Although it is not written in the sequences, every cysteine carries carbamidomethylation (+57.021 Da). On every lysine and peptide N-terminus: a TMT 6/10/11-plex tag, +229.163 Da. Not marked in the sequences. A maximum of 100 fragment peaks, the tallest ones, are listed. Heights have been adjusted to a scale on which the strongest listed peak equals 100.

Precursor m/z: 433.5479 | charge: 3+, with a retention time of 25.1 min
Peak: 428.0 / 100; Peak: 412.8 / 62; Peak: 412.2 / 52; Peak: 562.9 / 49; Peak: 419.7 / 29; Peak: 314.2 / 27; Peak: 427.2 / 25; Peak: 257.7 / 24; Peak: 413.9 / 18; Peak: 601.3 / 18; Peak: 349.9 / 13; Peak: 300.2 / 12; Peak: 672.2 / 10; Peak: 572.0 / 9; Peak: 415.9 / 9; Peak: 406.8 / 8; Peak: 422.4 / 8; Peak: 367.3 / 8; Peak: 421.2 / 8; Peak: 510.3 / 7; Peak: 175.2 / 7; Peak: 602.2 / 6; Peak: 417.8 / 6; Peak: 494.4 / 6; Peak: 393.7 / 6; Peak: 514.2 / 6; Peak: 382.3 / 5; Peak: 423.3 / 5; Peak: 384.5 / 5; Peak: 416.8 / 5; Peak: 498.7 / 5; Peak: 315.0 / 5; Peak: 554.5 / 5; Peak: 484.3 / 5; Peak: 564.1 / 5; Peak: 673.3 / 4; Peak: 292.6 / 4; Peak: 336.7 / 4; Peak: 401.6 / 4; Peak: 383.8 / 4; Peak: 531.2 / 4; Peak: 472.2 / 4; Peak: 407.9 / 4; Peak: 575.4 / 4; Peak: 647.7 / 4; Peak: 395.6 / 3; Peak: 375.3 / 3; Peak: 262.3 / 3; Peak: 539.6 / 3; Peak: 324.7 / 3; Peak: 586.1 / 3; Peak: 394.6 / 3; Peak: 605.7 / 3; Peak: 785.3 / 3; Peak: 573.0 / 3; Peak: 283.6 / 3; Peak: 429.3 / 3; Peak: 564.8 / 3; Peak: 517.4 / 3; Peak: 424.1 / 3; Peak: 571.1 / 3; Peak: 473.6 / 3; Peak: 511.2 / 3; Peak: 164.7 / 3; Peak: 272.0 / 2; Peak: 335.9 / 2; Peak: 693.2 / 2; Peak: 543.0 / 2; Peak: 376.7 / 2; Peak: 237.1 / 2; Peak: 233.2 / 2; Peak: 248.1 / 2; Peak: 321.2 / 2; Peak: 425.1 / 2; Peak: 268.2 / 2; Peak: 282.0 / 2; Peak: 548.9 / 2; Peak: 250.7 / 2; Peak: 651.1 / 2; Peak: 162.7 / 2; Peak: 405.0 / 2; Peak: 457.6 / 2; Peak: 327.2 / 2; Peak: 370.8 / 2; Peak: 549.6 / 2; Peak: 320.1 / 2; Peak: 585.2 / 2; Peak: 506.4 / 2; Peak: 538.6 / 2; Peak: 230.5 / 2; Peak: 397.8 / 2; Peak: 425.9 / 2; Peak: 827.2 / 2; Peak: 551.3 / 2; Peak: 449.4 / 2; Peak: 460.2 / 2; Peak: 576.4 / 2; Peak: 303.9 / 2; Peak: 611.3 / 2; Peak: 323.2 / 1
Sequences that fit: {"HM(ox)LAECHR": "secure, 98%"}
Mods: oxidation on M2
Molecular formula: C50[13C]4H88N17[15N]O15S2
Theoretical neutral mass: 1297.6223 Da
Precursor error: -0.3 ppm
Intensity explained: 24%
Source protein: 26S proteasome non-ATPase regulatory subunit 1 B (PAPYR_5633, A0ABQ8UL47)
Organism: Paratrimastix pyriformis
Order not fixed by the main ion series: C6-H7
Assignments:
m/z 175.2: y1
m/z 472.2: y3
m/z 601.3: y4
m/z 672.2: y5
m/z 367.3: b1
m/z 514.2: b2
m/z 257.7: b2^2
m/z 314.2: b3^2
m/z 349.9: b4^2
m/z 562.9: b7^2
m/z 602.2: y4 M+1
m/z 673.3: y5 M+1

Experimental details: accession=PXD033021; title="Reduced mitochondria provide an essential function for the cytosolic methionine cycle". Sample: Paratrimastix pyriformis. The sample: material: cells; tmt channels: differential centrifugation subcellular fractions (LOPIT). Protease used: trypsin. Which instrument and fragmentation? Orbitrap Fusion and CID. Fragment masses are of low resolution, good to about 0.5 m/z.